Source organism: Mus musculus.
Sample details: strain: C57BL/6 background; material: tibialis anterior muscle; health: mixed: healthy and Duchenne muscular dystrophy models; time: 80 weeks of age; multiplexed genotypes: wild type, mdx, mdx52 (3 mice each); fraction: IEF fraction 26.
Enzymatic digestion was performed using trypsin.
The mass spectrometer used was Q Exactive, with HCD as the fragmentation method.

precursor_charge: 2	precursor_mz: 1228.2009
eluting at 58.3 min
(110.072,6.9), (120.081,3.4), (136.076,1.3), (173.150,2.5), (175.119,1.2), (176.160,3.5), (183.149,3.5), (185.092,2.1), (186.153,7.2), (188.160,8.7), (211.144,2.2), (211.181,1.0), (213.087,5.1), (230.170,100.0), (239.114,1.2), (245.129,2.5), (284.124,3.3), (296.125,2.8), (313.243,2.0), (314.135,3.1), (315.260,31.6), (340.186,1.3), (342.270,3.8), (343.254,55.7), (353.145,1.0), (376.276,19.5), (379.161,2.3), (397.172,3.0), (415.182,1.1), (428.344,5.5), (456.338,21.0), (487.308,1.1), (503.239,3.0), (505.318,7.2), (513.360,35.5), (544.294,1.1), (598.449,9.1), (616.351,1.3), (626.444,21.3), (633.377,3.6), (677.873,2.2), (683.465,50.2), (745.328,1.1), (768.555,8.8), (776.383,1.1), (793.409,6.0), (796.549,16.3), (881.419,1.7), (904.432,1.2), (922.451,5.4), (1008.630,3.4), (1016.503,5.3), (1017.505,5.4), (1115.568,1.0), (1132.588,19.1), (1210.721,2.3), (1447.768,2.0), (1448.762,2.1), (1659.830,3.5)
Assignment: (tmt)-IIGLGLPDTTIPIEC(cam)QEK(tmt)
Certainty: 0.99
Modifications: a TMT 6/10/11-plex tag on the N-terminus, carbamidomethylation on C15 and a TMT 6/10/11-plex tag on K18
Bonds covered: 14 of 17
Peptide ends: one end was not made by the enzyme
Assigned peaks:
(110.072,6.9) "unassigned", (120.081,3.4) "unassigned", (136.076,1.3) "unassigned", (173.150,2.5) "unassigned", (175.119,1.2) "unassigned", (176.160,3.5) "unassigned", (183.149,3.5) "int(LP-CO)", (185.092,2.1) "int(PD-CO)", (186.153,7.2) "unassigned", (188.160,8.7) "unassigned", (211.144,2.2) "int(LP)", (211.181,1.0) "unassigned", (213.087,5.1) "int(PD)", (230.170,100.0) "whole tag", (239.114,1.2) "unassigned", (245.129,2.5) "unassigned", (284.124,3.3) "unassigned", (296.125,2.8) "int(PDT-H2O)", (313.243,2.0) "unassigned", (314.135,3.1) "int(PDT)", (315.260,31.6) "a1", (340.186,1.3) "int(PIE)", (342.270,3.8) "unassigned", (343.254,55.7) "b1", (353.145,1.0) "unassigned", (376.276,19.5) "y1", (379.161,2.3) "unassigned", (397.172,3.0) "unassigned", (415.182,1.1) "int(PDTT)", (428.344,5.5) "a2", (456.338,21.0) "b2", (487.308,1.1) "y2-H2O", (503.239,3.0) "unassigned", (505.318,7.2) "y2", (513.360,35.5) "b3", (544.294,1.1) "unassigned", (598.449,9.1) "a4", (616.351,1.3) "y3-NH3", (626.444,21.3) "b4", (633.377,3.6) "y3", (677.873,2.2) "unassigned", (683.465,50.2) "b5", (745.328,1.1) "unassigned", (768.555,8.8) "a6", (776.383,1.1) "y4-NH3", (793.409,6.0) "y4", (796.549,16.3) "b6", (881.419,1.7) "unassigned", (904.432,1.2) "y5-H2O", (922.451,5.4) "y5", (1008.630,3.4) "b8", (1016.503,5.3) "unassigned", (1017.505,5.4) "unassigned", (1115.568,1.0) "y7-NH3", (1132.588,19.1) "y7", (1210.721,2.3) "b10", (1447.768,2.0) "y10", (1448.762,2.1) "y10 iso1", (1659.830,3.5) "unassigned"